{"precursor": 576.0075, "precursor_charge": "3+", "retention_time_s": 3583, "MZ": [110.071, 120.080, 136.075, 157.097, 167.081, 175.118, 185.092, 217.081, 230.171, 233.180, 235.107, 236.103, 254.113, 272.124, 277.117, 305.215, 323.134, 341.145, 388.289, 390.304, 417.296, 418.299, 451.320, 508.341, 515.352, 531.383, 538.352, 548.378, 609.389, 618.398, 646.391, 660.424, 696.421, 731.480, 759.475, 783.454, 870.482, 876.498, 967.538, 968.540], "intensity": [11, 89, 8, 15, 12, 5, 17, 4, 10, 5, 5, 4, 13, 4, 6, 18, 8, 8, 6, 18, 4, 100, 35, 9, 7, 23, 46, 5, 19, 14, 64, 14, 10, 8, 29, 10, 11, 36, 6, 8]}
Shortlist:
#1 [TMTpro]-LPMIPSSSASK[TMTpro] (confidence 0.99)
Mods: a TMTpro tag on the N-terminus and a TMTpro tag on K11; Calculated monoisotopic mass: 1724.9992 Da; Cleavages seen: 10 of 10; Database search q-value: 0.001; Protein: Histone-lysine N-methyltransferase NSD3 (NSD3, Q9BZ95); Protein positions: 904-914
Peak assignments:
418.299: b1
646.391: b3
538.352: y2
451.320: y1
759.475: b4
609.389: y3
390.304: a1
305.215: whole tag
185.092: internal PS
157.097: internal PS-CO
618.398: a3
254.113: internal PSS-H2O
167.081: internal PS-H2O
870.482: y6
696.421: y4
783.454: y5
731.480: a4
515.352: b2
967.538: y7
272.124: internal PSS

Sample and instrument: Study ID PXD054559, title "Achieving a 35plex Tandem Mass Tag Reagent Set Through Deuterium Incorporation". Sample: Homo sapiens. The protein sample was treated with trypsin for digestion. For these spectra the fragmentation method was HCD.